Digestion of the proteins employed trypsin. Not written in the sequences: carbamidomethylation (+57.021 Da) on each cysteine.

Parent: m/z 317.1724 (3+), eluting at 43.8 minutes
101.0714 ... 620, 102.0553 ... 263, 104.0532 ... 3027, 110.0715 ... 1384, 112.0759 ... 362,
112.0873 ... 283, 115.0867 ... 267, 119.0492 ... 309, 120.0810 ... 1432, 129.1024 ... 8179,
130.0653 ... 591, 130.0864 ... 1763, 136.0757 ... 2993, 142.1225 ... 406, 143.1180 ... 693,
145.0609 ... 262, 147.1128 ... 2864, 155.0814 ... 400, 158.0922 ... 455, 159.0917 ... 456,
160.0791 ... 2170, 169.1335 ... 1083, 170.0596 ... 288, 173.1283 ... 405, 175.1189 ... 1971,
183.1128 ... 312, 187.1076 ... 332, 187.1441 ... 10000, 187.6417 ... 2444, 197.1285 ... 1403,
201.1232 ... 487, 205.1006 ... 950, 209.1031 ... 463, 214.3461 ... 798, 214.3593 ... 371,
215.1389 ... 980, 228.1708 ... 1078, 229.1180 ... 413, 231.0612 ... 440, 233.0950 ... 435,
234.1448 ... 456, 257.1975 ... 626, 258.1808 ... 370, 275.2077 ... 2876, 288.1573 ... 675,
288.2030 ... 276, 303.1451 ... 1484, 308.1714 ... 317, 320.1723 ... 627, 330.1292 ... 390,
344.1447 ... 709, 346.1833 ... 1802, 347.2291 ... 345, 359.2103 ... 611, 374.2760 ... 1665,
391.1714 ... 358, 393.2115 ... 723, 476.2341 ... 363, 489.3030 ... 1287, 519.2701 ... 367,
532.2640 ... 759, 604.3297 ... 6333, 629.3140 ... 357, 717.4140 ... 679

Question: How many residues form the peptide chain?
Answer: A total of 8 residues.

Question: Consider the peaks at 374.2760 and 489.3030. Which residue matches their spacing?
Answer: The match is aspartate (D): gap 115.0270, residue mass 115.0269.

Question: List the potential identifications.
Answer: MTIDDVKK
Posterior probability: 99%

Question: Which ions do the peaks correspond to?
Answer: 147.1128 is y1; 275.2077 is y2; 374.2760 is y3; 187.6417 is y3^2+; 489.3030 is y4; 604.3297 is y5; 717.4140 is y6; 359.2103 is y6^2+; 233.0950 is b2; 346.1833 is b3; 129.1024 is y1-18; 130.0864 is y1-17; 257.1975 is y2-18; 258.1808 is y2-17; 205.1006 is a2; 330.1292 is int(DDV); 344.1447 is int(IDD); 104.0532 is imm. M